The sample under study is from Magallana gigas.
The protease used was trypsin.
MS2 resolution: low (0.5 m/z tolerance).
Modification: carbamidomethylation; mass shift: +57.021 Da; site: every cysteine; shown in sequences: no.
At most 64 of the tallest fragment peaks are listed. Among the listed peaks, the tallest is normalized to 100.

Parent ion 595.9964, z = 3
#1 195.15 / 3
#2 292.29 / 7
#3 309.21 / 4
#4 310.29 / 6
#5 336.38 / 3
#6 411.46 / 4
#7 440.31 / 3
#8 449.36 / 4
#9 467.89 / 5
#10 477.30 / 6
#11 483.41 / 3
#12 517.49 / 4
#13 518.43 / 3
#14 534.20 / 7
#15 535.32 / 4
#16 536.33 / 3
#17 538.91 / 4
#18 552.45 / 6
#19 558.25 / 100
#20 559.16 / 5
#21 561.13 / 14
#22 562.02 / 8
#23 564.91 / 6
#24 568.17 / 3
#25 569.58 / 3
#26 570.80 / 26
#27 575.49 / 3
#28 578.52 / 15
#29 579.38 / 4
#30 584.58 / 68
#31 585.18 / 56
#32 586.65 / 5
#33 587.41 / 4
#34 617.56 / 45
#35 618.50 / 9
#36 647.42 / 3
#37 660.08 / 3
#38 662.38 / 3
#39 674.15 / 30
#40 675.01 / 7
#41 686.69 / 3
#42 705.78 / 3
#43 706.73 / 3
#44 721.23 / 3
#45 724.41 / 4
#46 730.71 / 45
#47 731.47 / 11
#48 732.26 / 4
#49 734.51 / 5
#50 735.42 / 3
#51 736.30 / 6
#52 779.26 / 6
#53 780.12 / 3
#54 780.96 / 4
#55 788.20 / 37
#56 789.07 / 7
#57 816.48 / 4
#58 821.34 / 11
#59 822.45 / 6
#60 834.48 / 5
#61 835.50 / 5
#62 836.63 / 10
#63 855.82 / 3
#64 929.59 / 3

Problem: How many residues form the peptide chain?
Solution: Length: 16 residues.

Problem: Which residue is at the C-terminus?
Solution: Lysine, K.

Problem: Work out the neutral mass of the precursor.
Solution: 1784.967 Da, the result of (m/z minus 1.00728) times 3.

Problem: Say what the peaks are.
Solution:
b4+ 440.31
y8++ 467.89
y4+ 534.20
y15+++ 558.25
y10++ 561.13
b11++ 570.80
y11++ 617.56
y5+ 647.42
y12++ 674.15
y13++ 730.71
y6+ 734.51
y14++ 788.20
y7+ 821.34
y7+ isotope 822.45
y15++ 836.63

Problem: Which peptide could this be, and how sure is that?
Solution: NPDIILSVISSLSHYK - firm

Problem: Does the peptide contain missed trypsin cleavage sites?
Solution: None present.

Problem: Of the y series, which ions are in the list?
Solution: y4, y5, y6, y7, y8, y10, y11, y12, y13, y14 and y15.